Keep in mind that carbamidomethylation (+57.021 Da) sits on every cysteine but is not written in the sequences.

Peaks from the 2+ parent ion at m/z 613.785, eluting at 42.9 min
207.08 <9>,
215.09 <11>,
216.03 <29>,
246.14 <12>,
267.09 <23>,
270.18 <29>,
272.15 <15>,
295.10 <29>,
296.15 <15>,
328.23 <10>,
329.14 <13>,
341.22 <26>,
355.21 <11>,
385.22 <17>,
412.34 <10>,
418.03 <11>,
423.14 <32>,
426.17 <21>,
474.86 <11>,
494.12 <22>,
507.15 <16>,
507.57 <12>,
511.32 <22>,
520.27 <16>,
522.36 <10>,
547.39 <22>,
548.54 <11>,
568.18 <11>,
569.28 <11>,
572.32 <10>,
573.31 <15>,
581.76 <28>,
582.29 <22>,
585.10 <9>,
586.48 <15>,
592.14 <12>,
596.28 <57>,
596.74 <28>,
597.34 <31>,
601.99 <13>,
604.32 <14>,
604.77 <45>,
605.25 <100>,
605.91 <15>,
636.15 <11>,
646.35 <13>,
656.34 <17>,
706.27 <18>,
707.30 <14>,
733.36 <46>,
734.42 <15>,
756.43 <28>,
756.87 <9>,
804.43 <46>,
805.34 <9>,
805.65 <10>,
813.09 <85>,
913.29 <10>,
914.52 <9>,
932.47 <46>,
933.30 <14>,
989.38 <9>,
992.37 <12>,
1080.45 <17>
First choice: M[+15.9949]FQASVEEAAK
Est. probability: 0.99
Other candidates: none close
Theoretical neutral mass: 1225.5649 Da; Intensity explained: 35%; Backbone bonds with an ion: 6 of 10; Protein: Fimbrin (AB1Y20_003342, A0AB34JAL3); Position in protein: 370-380
Fragment assignments:
| m/z | ion |
|---|---|
| 547.39 | y5 |
| 646.35 | y6 +V |
| 733.36 | y7 +S |
| 804.43 | y8 +A |
| 932.47 | y9 +Q |
| 295.10 | b2 +M[+15.9949]F |
| 423.14 | b3 +Q |
| 494.12 | b4 +A |
| 1080.45 | b10 |
| 272.15 | y3-NH3 |
| 992.37 | b9-NH3 |
| 267.09 | a2 |
| 605.25 | prec-H2O^2 |
| 548.54 | y5 iso1 |
| 734.42 | y7 iso1 |
| 805.34 | y8 iso1 |
| 933.30 | y9 iso1 |

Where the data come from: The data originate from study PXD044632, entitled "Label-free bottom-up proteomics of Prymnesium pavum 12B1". Sample: Prymnesium parvum. The sample: strain: 12B1; material: lyophilized cell pellet; extract: tryptic peptides (urea/SDS lysate). Protein cleavage by trypsin. For these measurements the instrument was Orbitrap Fusion and fragmentation was done by CID. Fragment m/z values are accurate only to about 0.5.